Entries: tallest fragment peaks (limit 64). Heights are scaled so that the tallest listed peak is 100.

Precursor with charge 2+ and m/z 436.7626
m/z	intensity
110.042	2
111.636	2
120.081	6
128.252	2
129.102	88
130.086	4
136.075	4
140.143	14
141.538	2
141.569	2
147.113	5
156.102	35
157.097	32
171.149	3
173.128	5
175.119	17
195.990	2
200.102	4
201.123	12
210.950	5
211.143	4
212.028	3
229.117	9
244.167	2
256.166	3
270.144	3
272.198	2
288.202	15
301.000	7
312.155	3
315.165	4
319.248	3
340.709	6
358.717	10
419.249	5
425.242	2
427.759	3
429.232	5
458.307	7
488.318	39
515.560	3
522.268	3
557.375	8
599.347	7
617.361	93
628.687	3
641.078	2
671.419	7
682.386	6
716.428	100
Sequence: GVVEK(lac)LR
Chance of being right: 0.75
Measured neutral mass: 871.511 Da
Ion assignments: 129.102 [a2]; 157.097 [b2]; 175.119 [y1]; 201.123 [int(VE-CO)]; 229.117 [int(VE)]; 256.166 [b3]; 288.202 [y2]; 358.717 [y5(2+)]; 427.759 [parent-H2O(2+)]; 429.232 [int(VEK(lac))]; 488.318 [y3]; 599.347 [y4-H2O]; 617.361 [y4]; 716.428 [y5]

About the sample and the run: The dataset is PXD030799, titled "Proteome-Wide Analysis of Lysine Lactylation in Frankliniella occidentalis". The sample analysed here came from Frankliniella sp. BIOUG14947-G11. Sample details: material: whole insect; extract: anti-lactyllysine immunoaffinity enrichment. The digesting enzyme was trypsin. Peptides were fragmented with HCD and the spectra were recorded on Q Exactive HF.